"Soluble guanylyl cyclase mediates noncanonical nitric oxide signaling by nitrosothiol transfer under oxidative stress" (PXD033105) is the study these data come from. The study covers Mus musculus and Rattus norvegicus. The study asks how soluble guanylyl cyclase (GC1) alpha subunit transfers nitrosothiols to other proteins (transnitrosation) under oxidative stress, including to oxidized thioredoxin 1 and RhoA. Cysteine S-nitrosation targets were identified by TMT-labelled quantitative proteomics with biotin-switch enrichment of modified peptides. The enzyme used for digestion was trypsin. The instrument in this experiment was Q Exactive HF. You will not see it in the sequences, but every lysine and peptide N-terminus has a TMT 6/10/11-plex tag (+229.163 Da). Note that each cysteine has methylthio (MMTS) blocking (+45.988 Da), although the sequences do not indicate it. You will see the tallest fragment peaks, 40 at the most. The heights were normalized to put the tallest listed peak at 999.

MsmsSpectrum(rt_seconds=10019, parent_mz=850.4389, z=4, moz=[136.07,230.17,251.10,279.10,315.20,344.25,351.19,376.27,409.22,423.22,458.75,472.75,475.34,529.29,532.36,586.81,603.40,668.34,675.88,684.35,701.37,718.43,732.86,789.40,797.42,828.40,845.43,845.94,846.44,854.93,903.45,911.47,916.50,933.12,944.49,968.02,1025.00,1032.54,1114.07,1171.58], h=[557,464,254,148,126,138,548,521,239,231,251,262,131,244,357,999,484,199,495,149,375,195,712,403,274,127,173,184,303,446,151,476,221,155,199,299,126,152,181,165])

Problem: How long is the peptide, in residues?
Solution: Residue count: 26.

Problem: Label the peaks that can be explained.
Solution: immonium Y 136.07, whole tag 230.17, int(DY-CO) 251.10, int(DY) 279.10, b4²⁺ 351.19, y1 376.27, b6²⁺ 423.22, b7²⁺ 472.75, y2 475.34, b8²⁺ 529.29, y3 532.36, b9²⁺ 586.81, y4 603.40, b10²⁺ 668.34, y10²⁺ 675.88, b4-NH3 684.35, b4 701.37, y5 718.43, b11²⁺ 732.86, b12²⁺ 789.40, y12²⁺ 797.42, b6-NH3 828.40, b6 845.43, b13²⁺ 845.94, b13²⁺ isotope 846.44, y13²⁺ 854.93, b14²⁺ 903.45, y14²⁺ 911.47, a7 916.50, b7 944.49, y15²⁺ 968.02, b16²⁺ 1025.00, y16²⁺ 1032.54, y17²⁺ 1114.07, y18²⁺ 1171.58

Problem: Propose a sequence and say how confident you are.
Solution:
1) RAEDGSVIDYELIDQDARELYDAGVK - very high

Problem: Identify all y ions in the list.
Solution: y1, y2, y3, y4, y5, y10, y12, y13, y14, y15, y16, y17 and y18.